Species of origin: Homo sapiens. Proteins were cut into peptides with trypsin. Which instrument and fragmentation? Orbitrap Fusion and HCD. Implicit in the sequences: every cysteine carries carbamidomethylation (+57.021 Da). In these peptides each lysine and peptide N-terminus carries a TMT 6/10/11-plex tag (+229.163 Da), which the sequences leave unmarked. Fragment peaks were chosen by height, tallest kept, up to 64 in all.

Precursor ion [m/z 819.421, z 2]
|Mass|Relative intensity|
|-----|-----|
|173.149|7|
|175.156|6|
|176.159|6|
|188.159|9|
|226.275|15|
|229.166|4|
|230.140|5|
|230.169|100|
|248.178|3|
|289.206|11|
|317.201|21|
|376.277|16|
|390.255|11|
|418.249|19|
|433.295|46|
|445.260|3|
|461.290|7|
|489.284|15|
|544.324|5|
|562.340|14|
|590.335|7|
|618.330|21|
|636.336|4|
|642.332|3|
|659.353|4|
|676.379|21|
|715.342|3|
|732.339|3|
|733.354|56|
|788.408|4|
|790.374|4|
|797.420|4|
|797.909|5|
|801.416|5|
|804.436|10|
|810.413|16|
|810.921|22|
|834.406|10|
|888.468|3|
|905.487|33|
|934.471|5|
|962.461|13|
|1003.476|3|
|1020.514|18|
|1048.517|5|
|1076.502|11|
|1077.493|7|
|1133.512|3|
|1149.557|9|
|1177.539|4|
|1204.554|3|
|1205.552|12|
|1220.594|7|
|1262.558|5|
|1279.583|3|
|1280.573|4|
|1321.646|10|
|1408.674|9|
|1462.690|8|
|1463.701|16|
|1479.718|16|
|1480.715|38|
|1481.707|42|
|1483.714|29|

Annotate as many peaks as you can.
- y1 +K, 376.277
- y2 +G, 433.295
- y3 +E, 562.340
- y4 +N, 676.379
- y5 +Q, 804.436
- y6 +T, 905.487
- y7 +D, 1020.514
- y8 +E, 1149.557
- y9 +A, 1220.594
- y10 +T, 1321.646
- b1 +S, 317.201
- b2 +T, 418.249
- b3 +A, 489.284
- b4 +E, 618.330
- b5 +D, 733.354
- b6 +T, 834.406
- b7 +Q, 962.461
- b8 +N, 1076.502
- b9 +E, 1205.552
- b10 +G, 1262.558
- y3-H2O, 544.324
- y4-NH3, 659.353
- y6-NH3, 888.468
- y7-NH3, 1003.476
- b5-H2O, 715.342
- a1, 289.206
- a2, 390.255
- a3, 461.290
- a4, 590.335
- a7, 934.471
- precursor-H2O++, 810.413
- precursor-NH3++, 810.921
- intact tag, 230.169

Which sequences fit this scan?
1. STAEDTQNEGK 0.99

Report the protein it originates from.
Translation initiation factor IF-3, mitochondrial (MTIF3, Q9H2K0), residues 56 to 66.

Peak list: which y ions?
y1, y2, y3, y4, y5, y6, y7, y8, y9 and y10.

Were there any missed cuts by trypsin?
Zero missed sites.

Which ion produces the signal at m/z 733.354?
Identity of m/z 733.354: b5 - the first 5 residues (STAED), charge 1+.